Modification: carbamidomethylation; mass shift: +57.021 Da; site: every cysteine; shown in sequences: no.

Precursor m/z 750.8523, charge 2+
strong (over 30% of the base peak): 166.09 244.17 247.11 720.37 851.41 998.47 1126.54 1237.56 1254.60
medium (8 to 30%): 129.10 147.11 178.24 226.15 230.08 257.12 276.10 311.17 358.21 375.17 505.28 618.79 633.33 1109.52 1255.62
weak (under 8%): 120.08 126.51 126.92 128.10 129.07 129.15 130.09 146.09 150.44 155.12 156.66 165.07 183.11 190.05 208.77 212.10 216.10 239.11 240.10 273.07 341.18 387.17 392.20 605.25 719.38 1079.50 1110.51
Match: VM[Oxidation]QQFMSQFNPK
Conf.: almost certain, 99%
Mods: oxidation on M2; Error: -0.0 ppm; Share of listed intensity explained: 74%; Cleavages seen: 10 of 11; Protein: Uncharacterized protein LOC113505135 (LOC113505135, A0A7E5WSA1); Organism: Trichoplusia ni; Residues whose order the peaks leave open: V1-M2
Fragment assignments: 120.08 (imm. F), 129.10 (y1-H2O), 130.09 (y1-NH3), 147.11 (y1), 183.11 (b2-CH4SO), 212.10 (internal NP), 216.10 (internal SQ), 226.15 (y2-H2O), 244.17 (y2), 247.11 (b2), 257.12 (internal QQ), 276.10 (internal M[Oxidation]Q), 311.17 (b3-CH4SO), 341.18 (y3-NH3), 358.21 (y3), 375.17 (b3), 505.28 (y4), 618.79 (y10-H2O²⁺), 633.33 (y5), 720.37 (y6), 851.41 (y7), 998.47 (y8), 1079.50 (b9-CH4SO), 1109.52 (y9-NH3), 1126.54 (y9), 1237.56 (y10-NH3), 1254.60 (y10)

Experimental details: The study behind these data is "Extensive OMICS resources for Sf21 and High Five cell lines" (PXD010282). The study covers Spodoptera frugiperda and Trichoplusia ni. Sample details: strain: High Five; material: cells; extract: tryptic peptides, high pH reversed-phase prefractionated; method: MaxQuant Andromeda peak list, HCD FTMS. Protease for the digest: trypsin. Processing: isotope clusters collapsed and converted to charge 1; other peaks left as measured.